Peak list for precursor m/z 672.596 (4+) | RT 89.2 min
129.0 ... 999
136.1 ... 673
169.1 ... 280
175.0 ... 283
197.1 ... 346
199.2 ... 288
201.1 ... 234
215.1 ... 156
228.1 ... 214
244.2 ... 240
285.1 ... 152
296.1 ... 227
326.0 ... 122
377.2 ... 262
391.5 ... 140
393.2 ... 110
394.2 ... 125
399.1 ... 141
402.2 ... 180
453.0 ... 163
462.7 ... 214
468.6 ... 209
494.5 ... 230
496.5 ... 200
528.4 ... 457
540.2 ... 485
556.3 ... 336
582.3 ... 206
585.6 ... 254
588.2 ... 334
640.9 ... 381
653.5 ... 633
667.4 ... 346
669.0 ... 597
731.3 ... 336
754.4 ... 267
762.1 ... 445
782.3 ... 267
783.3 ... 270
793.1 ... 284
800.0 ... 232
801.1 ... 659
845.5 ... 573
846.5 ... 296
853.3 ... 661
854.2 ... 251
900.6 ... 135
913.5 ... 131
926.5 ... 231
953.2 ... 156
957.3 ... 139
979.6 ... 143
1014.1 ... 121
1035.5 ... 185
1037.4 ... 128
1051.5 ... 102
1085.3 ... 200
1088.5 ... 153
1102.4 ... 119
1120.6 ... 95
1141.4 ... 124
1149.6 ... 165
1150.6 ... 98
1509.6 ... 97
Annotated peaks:
- y1, 175.0
- y3, 393.2
- y3^2+, 197.1
- y4, 556.3
- y5, 669.0
- y6, 782.3
- y7, 913.5
- y9, 1085.3
- b2, 228.1
- b9^2+, 462.7
- b18^2+, 953.2
- y14-H2O^2+, 800.0
- b15-H2O^2+, 793.1
- imm(Y), 136.1
Shortlist:
- KVPALKDGDFLMAESTAMLLYM(+15.99)AR (leaning)
- KVPALKDGDFLMAESTAM(+15.99)LLYMAR (doubtful)
The fragments leave the site open.
Protein match: glutathione transferase (gstt1.L, Q6INS0) | Residues: 54-77 | Observed mass: 2686.355 Da

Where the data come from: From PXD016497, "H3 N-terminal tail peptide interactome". Biological source: Xenopus laevis. Experimental condition: material: egg extract; extract: biotinylated H3.3 N-terminal tail peptide pull-down, streptavidin beads. Proteolysis was carried out with trypsin. Fragmentation: HCD; instrument: Orbitrap Fusion. Low-resolution MS/MS; allow 0.5 m/z on fragment masses.